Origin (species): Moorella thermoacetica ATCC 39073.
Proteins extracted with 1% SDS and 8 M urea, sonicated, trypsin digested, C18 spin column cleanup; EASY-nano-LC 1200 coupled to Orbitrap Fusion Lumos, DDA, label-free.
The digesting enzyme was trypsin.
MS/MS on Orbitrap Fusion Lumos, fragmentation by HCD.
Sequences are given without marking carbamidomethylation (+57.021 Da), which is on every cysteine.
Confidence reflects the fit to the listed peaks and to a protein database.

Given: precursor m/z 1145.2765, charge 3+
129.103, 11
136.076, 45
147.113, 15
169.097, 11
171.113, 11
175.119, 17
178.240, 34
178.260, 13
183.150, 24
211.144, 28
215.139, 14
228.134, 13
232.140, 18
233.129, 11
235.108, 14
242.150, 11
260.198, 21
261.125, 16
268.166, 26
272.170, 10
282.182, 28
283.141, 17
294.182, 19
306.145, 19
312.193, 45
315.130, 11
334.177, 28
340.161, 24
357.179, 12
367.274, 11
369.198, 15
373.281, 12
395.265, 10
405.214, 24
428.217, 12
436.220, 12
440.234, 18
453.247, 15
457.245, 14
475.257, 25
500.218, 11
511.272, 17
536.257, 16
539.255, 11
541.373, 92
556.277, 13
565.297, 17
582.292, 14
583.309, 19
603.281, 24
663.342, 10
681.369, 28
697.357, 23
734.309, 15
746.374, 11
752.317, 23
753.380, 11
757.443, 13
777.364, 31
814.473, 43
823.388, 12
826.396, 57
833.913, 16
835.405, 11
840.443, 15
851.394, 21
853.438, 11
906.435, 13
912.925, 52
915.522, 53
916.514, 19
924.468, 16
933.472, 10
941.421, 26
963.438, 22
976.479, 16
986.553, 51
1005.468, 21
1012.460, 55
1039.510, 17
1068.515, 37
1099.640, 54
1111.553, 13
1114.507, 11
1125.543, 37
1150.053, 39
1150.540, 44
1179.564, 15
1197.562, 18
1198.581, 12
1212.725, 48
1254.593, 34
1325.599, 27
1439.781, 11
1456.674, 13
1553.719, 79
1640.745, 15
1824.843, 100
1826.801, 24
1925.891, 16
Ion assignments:
- y1-18, 129.103
- y1, 147.113
- y2, 260.198
- int(PAL), 282.182
- int(PGQ), 283.141
- int(AEN), 315.130
- b4, 340.161
- int(IEN), 357.179
- y3, 373.281
- int(PALI), 395.265
- int(GQIE), 428.217
- b5-17, 436.220
- b5, 453.247
- y5, 541.373
- b6, 582.292
- b7-18, 663.342
- b7, 681.369
- y7, 757.443
- y8, 814.473
- b9, 853.438
- y9, 915.522
- b10, 924.468
- y10, 986.553
- b11, 1039.510
- y11, 1099.640
- b13-18, 1179.564
- b13, 1197.562
- y12, 1212.725
- b16, 1553.719
Leading candidate: GPGQIEVATADGTIENLQAENIILATGSEPALIK
Assignment confidence: 0.99
Modifications: none
Theoretical neutral mass: 3432.7988 Da
Mass error: +2.6 ppm
Matched intensity: 33%
Bond coverage: 19 of 33
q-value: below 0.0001
Taxon: Moorella thermoacetica
Precursor neutral mass: 3432.808 Da